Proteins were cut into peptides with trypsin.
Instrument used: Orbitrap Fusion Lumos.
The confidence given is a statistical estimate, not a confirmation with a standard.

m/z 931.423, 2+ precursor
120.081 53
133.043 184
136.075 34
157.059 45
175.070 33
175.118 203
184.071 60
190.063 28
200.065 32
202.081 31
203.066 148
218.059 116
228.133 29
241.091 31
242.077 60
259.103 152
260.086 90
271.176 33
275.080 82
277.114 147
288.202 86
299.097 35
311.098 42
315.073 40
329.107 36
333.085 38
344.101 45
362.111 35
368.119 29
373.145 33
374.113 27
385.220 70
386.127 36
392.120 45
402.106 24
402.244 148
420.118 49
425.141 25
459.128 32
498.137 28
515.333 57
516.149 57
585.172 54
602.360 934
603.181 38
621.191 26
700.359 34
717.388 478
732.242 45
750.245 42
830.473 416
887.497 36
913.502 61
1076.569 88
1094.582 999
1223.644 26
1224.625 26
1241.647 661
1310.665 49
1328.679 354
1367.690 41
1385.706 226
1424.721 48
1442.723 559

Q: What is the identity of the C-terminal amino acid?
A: Arginine, written R.

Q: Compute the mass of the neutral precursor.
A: Computed: 1860.831 Da. Method: (m/z − 1.00728) × 2.

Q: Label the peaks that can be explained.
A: 175.118 [y1+ +R], 288.202 [y2+ +L], 402.244 [y3+ +N], 515.333 [y4+ +L], 602.360 [y5+ +S], 717.388 [y6+ +D], 830.473 [y7+ +L], 1094.582 [y9+ +YT], 1241.647 [y10+ +F], 1328.679 [y11+ +S], 1385.706 [y12+ +G], 1442.723 [y13+ +G], 203.066 [b2+ +SD], 260.086 [b3+ +G], 420.118 [b4+ +C[Carbamidomethyl]], 621.191 [b7+ +GGS], 271.176 [y2-NH3+], 385.220 [y3-NH3+], 700.359 [y6-NH3+], 913.502 [y8-H2O+], 1076.569 [y9-H2O+], 1223.644 [y10-H2O+], 1224.625 [y10-NH3+], 1310.665 [y11-H2O+], 1367.690 [y12-H2O+], 1424.721 [y13-H2O+], 242.077 [b3-H2O+], 402.106 [b4-H2O+], 459.128 [b5-H2O+], 516.149 [b6-H2O+], 603.181 [b7-H2O+], 750.245 [b8-H2O+], 175.070 [a2+], 392.120 [a4+], 184.071 [internal GGS-H2O], 190.063 [internal GC[Carbamidomethyl]-CO], 202.081 [internal GGS], 218.059 [internal GC[Carbamidomethyl]], 228.133 [internal LN], 275.080 [internal GC[Carbamidomethyl]G], 333.085 [internal DGC[Carbamidomethyl]], 362.111 [internal C[Carbamidomethyl]GGS], 120.081 [imm. F], 133.043 [imm. C(cam)], 136.075 [imm. Y]

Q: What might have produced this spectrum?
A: SDGC[Carbamidomethyl]GGSFYTLDSLNLR (prob. 0.99)

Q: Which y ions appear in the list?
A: y1, y2, y3, y4, y5, y6, y7, y9, y10, y11, y12 and y13.

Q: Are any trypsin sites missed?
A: It has none.

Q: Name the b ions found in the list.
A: b2, b3, b4 and b7.